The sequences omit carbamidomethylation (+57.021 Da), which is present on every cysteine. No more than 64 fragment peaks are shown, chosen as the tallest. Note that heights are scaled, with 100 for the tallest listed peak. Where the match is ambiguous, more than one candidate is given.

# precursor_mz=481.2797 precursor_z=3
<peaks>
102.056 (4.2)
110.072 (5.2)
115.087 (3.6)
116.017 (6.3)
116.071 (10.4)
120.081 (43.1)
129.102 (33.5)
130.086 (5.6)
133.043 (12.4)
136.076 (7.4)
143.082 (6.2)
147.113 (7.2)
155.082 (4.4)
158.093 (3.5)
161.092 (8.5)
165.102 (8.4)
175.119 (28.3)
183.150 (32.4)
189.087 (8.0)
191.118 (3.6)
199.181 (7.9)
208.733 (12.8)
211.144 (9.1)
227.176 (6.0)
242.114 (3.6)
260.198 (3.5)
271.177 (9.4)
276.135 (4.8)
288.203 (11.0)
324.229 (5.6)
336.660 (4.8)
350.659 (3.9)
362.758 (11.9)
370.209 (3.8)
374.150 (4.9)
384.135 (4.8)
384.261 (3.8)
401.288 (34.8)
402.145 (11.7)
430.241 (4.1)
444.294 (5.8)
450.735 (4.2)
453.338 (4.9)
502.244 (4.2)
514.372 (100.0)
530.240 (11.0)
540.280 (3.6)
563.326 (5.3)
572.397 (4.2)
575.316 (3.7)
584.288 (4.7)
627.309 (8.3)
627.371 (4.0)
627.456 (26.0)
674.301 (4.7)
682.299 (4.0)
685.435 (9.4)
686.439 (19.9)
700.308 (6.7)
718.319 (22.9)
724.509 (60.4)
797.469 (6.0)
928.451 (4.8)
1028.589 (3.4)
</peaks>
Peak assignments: y1 at 175.119, y2 at 288.203, y3 at 401.288, y4 at 514.372, y5 at 627.456, y6 at 724.509, y6++ at 362.758, y9 at 1028.589, y10++ at 563.326, y11++ at 627.371, b2 at 189.087, b7 at 718.319, b9 at 928.451, y1-NH3 at 158.093, y2-NH3 at 271.177, y3-NH3 at 384.261, b6-H2O at 540.280, b7-H2O at 700.308, b7-H2O++ at 350.659, a2 at 161.092, PG internal at 155.082, PI-CO internal at 183.150, II-CO internal at 199.181, PI internal at 211.144, II internal at 227.176, PGS internal at 242.114, PII internal at 324.229, KPGS internal at 370.209, PGSC internal at 402.145, imm. C(cam) at 133.043
Best candidate: STKPGSCPIILIR
Reliability: very strong
Other possibilities: none in contention
Molecular formula: C63H112N18O18S | Mass error: +3.5 ppm | Bond coverage: 9 of 12 | From protein: Elafin (PI3, P19957)

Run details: Sample species: Homo sapiens. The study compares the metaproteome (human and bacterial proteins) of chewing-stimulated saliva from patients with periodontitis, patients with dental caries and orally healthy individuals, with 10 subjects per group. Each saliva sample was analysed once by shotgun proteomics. Experimental condition: material: stimulated saliva; extract: LysC and trypsin digest; method: nano-LC C18 reversed phase, Q Exactive HF, top12 DDA HCD. Fragmentation method: HCD.